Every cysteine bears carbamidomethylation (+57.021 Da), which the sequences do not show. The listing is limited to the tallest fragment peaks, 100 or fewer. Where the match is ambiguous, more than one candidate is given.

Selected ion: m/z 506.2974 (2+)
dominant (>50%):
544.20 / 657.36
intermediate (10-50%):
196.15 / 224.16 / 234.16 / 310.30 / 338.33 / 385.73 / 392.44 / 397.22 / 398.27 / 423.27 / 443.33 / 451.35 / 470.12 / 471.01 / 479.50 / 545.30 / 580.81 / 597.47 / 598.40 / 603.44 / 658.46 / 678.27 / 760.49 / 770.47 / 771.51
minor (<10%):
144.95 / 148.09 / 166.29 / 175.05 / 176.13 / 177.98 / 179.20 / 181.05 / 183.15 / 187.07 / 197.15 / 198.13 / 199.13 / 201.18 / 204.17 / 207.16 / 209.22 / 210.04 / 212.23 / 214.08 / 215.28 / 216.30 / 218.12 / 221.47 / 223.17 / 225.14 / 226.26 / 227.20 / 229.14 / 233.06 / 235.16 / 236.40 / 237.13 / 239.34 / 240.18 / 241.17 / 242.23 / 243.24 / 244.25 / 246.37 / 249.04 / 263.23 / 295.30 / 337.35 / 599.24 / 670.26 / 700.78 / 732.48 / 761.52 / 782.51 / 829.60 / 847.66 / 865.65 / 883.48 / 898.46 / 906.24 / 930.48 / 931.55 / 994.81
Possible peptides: {"QLLLFYSK": "99%"}
Precursor mass error: +0.2 ppm; Organism: Mus musculus; Observed mass: 1010.580 Da; Residues the ladder does not order: S7-K8
Interpreted peaks:
- a2, 214.08
- b2-H2O, 224.16
- y2, 234.16
- b2, 242.23
- b3-H2O, 337.35
- b3-NH3, 338.33
- y6++, 385.73
- y3, 397.22
- y3 isotope, 398.27
- b4-NH3, 451.35
- y4, 544.20
- y4 isotope, 545.30
- b5-H2O, 597.47
- y5, 657.36
- y5 isotope, 658.46
- b6-H2O, 760.49
- y6, 770.47
- y6 isotope, 771.51
- b7-H2O, 847.66
- y7, 883.48

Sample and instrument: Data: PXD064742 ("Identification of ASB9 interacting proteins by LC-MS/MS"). The sample material stems from Mus musculus. Experimental condition: material: testis lysate; treatment: immunoprecipitation with anti-ASB9 antibody; extract: ASB9 immunoprecipitate, in-gel digest. Digest: trypsin. The spectra were recorded on LTQ Orbitrap Velos. Low-resolution MS/MS; allow 0.5 m/z on fragment masses.